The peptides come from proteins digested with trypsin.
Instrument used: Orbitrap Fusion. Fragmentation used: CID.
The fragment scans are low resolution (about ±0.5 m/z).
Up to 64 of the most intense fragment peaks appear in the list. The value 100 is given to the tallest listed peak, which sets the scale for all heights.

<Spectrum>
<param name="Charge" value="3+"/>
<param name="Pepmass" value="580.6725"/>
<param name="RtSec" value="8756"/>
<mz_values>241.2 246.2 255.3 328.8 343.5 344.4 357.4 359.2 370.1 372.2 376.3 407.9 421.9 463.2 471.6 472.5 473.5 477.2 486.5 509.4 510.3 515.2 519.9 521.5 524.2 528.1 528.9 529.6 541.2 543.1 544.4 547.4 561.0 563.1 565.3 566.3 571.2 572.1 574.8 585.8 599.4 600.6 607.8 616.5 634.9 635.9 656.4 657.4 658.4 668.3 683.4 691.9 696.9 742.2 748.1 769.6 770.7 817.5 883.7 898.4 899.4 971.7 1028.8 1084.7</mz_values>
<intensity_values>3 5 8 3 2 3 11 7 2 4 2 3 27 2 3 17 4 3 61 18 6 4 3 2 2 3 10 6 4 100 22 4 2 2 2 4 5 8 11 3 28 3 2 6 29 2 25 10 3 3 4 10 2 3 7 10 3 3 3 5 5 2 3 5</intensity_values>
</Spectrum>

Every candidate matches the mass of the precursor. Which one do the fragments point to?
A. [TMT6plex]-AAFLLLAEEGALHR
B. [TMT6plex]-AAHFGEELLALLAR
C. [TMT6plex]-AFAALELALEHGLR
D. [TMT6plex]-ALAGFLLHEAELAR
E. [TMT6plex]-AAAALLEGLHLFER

Which one? B, [TMT6plex]-AAHFGEELLALLAR.

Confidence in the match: very strong
Assigned peaks: y10++ or b8++ (543.1), b7++ (486.5), b10++ (634.9), b9++ (599.4), b6++ (421.9), y6 or b4 (656.4), b3 (509.4), y4 (472.5), b5++ (357.4), prec-H2O+++ (574.8), y7 (769.6), b11++ (691.9), b12++ (748.1), y3 (359.2), b3 13C (510.3), y11++ (616.5), y2 (246.2), y4 13C (473.5), b2 (372.2), y7 13C (770.7), b7 (971.7)